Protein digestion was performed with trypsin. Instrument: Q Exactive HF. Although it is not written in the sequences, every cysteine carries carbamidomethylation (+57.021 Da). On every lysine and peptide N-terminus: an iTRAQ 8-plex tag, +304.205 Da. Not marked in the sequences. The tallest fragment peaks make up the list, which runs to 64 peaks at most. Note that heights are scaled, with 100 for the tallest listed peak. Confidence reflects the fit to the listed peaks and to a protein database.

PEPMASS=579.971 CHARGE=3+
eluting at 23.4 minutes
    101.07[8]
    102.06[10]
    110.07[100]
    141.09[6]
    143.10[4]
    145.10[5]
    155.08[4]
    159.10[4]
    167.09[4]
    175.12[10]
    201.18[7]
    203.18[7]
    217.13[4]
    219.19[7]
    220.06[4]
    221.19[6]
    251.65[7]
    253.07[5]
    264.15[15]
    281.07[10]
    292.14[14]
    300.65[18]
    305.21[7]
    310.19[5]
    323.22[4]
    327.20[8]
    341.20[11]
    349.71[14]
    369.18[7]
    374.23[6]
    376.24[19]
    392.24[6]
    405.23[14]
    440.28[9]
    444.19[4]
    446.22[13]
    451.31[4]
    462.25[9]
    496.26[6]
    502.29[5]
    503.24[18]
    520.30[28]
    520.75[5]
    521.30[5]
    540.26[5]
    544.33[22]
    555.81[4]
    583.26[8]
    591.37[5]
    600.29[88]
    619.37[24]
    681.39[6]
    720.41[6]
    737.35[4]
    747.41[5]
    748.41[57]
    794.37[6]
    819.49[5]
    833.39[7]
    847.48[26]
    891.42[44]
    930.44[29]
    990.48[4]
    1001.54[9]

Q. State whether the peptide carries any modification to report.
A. Negative.

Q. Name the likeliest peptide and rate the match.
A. SQVEVPGHPPCAR (prob. 0.99)

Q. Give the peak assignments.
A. [(175.12, "y1"), (503.24, "y4"), (600.29, "y5"), (300.65, "y5++"), (737.35, "y6"), (369.18, "y6++"), (794.37, "y7"), (891.42, "y8"), (446.22, "y8++"), (990.48, "y9"), (392.24, "b1"), (520.30, "b2"), (619.37, "b3"), (748.41, "b4"), (847.48, "b5"), (583.26, "y5-NH3"), (502.29, "b2-H2O"), (591.37, "a3"), (720.41, "a4"), (819.49, "a5"), (155.08, "int(PG)"), (292.14, "int(PGH)"), (101.07, "imm(Q)"), (102.06, "imm(E)"), (110.07, "imm(H)")]